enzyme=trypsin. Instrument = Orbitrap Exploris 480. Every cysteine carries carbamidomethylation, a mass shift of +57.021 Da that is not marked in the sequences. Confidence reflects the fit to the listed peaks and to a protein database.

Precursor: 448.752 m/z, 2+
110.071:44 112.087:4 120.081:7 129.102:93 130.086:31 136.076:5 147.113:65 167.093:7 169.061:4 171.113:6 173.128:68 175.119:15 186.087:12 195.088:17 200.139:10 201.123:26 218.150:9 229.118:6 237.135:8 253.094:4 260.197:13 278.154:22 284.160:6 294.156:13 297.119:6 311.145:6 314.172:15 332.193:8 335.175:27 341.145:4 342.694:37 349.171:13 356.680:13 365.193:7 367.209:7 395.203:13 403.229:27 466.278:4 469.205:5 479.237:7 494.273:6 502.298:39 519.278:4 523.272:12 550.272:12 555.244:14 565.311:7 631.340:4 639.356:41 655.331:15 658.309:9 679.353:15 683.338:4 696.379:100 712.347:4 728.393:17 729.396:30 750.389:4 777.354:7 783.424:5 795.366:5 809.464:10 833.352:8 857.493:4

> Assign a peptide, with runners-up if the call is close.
{"SLGHVANAK": 0.99}

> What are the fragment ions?
696.38 [y7]; 129.10 [y1-H2O]; 173.13 [a2]; 147.11 [y1]; 110.07 [imm(H)]; 639.36 [y6]; 502.30 [y5]; 130.09 [y1-NH3]; 403.23 [y4]; 201.12 [b2]; 195.09 [int(GH)]; 679.35 [b7]; 395.20 [b4]; 294.16 [int(GHV)]; 186.09 [int(AN)]; 809.46 [y8]; 200.14 [y2-H2O]; 218.15 [y2]; 237.14 [int(HV)]; 332.19 [y3]; 367.21 [a4]; 167.09 [int(GH-CO)]; 365.19 [int(GHVA)]; 565.31 [b6]; 171.11 [int(LG)]; 494.27 [b5]; 750.39 [b8]; 466.28 [a5]

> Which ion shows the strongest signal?
You are looking at y7 at m/z 696.379, which corresponds to the last 7 residues (GHVANAK), charge 1+.

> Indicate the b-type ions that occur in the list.
b2, b4, b5, b6, b7 and b8.

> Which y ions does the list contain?
y1, y2, y3, y4, y5, y6, y7 and y8.